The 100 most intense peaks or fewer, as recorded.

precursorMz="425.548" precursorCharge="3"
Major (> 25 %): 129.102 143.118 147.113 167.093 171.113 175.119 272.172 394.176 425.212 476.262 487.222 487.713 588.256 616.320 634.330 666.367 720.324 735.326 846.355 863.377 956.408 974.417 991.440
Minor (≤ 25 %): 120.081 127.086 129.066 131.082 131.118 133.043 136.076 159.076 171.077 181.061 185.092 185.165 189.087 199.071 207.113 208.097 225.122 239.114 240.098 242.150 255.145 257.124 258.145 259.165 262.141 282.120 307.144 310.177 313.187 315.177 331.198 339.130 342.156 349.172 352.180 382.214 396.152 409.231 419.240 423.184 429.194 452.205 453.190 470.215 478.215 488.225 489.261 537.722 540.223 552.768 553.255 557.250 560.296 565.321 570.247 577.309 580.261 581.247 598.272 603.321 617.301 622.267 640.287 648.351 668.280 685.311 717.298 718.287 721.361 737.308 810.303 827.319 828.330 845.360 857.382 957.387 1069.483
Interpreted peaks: 147.11 y1 +K; 307.14 y2 +C(cam); 394.18 y3 +S; 588.26 y4 +H(cam); 735.33 y5 +F; 863.38 y6 +Q; 991.44 y7 +Q; 552.77 y8^2+ +I; 171.11 b2 +AV; 129.10 y1-H2O; 570.25 y4-H2O; 846.36 y6-NH3; 974.42 y7-NH3; 487.22 y7-H2O^2+; 487.71 y7-NH3^2+; 143.12 a2; 470.22 internal QFH(cam); 557.25 internal QFH(cam)S; 598.27 internal QQFH(cam); 120.08 imm F; 133.04 imm C(cam)
Sequence: AVIQQFH(cam)SC(cam)K
Chance of being right: 90%
Intensity explained: 39%; Bond coverage: 8 of 9; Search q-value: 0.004; Protein: DJ-1/PfpI domain-containing protein (g.25156, A0A1B6FG62); Measured neutral mass: 1273.622 Da; Order taken from the database: A1-V2

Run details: Sample conditions: organism: Cuerna striata; material: spermatostyles (pooled from several males); extract: SDS-PAGE gel slice, in-gel tryptic digest; fraction: gel slice 4. The digesting enzyme was trypsin. Spectra were acquired on Orbitrap Fusion Lumos.